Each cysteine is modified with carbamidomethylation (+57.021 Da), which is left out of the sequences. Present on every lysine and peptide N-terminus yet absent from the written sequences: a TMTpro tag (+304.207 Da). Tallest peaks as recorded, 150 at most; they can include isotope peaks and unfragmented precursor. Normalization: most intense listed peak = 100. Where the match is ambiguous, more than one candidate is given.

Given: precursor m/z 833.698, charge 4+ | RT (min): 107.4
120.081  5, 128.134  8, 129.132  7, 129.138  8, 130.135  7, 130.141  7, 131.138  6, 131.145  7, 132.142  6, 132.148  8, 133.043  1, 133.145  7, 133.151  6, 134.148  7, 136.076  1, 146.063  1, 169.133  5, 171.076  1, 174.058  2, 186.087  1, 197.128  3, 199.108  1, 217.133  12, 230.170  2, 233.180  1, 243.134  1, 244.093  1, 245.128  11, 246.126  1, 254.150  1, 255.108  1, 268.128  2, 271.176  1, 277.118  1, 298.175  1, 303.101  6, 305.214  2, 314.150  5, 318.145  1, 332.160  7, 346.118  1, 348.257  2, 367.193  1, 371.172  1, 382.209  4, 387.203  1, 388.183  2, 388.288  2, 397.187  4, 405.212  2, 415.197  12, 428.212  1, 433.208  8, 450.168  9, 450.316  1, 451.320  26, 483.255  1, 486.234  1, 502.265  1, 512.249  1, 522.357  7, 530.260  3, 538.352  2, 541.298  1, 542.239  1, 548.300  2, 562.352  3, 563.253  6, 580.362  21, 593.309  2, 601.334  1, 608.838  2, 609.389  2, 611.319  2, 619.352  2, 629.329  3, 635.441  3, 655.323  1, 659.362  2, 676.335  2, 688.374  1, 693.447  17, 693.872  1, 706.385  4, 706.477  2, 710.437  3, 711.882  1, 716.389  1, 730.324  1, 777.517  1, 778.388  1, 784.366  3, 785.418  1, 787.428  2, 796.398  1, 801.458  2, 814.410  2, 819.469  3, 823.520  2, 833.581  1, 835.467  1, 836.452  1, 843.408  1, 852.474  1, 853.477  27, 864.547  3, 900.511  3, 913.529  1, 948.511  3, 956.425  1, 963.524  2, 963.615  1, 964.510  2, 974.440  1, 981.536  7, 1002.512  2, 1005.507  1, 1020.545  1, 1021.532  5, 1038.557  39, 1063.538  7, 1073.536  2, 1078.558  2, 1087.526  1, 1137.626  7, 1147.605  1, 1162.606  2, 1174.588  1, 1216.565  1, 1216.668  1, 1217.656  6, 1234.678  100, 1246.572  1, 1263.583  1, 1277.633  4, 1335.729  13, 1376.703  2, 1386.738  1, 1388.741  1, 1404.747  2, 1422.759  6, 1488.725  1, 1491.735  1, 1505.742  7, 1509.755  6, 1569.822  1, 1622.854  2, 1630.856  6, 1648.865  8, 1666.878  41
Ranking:
#1 AGWSLEDVDVFEINEAFAAVSAAIAK (99%)
Formula: C140[13C]14H237N31[15N]4O46
Monoisotopic mass: 3330.7633 Da
Share of listed intensity explained: 24%
Bonds covered: 15 of 25
Measured neutral mass: 3330.763 Da
Residues whose order the peaks leave open: A1-W3, F11-A19
Labelled peaks: 451.320 -> y(1); 128.134 -> reporter; 132.148 -> reporter; 129.138 -> reporter; 522.357 -> y(2); 133.145 -> reporter; 129.132 -> reporter; 131.145 -> reporter; 130.141 -> reporter; 1063.538 -> b(7); 130.135 -> reporter; 134.148 -> reporter; 133.151 -> reporter; 131.138 -> reporter; 132.142 -> reporter; 120.081 -> imm F; 1277.633 -> b(9); 706.385 -> b(4); 819.469 -> b(5); 635.441 -> y(3); 948.511 -> b(6); 864.547 -> y(6); 706.477 -> y(4); 348.257 -> a(1); 1162.606 -> b(8); 619.352 -> b(3); 305.214 -> whole tag; 801.458 -> b(5)-H2O; 1376.703 -> b(10); 688.374 -> b(4)-H2O; 777.517 -> y(5); 963.615 -> y(7)

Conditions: Sample species: Rattus norvegicus. Recorded for this sample: material: hippocampus; time: aged (70 weeks old at start); tmt mix: ethanol gavage and water gavage rats; fraction: 10. The peptides come from proteins digested with trypsin. These spectra were measured on Q Exactive HF.